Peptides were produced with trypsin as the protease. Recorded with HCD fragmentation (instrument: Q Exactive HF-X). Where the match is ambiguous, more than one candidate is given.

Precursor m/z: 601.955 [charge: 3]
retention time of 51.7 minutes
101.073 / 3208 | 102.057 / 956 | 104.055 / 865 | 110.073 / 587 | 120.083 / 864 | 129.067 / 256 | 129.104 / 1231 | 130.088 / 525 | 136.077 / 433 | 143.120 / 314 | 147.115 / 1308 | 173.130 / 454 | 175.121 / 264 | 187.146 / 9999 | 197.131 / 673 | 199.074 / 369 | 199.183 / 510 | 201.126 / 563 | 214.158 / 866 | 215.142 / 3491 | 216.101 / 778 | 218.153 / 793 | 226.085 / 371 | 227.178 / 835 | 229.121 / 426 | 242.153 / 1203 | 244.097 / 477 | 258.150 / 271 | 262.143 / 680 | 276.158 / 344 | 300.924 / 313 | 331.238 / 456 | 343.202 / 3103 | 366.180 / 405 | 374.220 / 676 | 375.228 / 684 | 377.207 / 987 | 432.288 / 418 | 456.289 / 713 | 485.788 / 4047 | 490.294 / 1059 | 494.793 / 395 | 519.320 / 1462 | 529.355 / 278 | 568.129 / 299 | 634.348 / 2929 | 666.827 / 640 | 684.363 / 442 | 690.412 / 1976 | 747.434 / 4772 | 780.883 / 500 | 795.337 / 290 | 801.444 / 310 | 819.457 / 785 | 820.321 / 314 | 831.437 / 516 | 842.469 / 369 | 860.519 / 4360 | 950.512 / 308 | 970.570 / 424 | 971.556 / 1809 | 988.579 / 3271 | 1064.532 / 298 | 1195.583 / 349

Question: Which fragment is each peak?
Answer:
mz,ion
147.115,y1 +K
276.158,y2 +E
377.207,y3 +T
490.294,y4 +L
690.412,y6 +SL
819.457,y7 +E
1195.583,y10 +MNM
666.827,y11++ +H
780.883,y13++ +DI
244.097,b2 +NE
129.104,y1-H2O
130.088,y1-NH3
258.150,y2-H2O
801.444,y7-H2O
226.085,b2-H2O
216.101,a2
102.057,imm E
104.055,imm M
110.073,imm H

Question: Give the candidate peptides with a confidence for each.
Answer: NEDIHMNMESLLTEK
Probability correct: 99%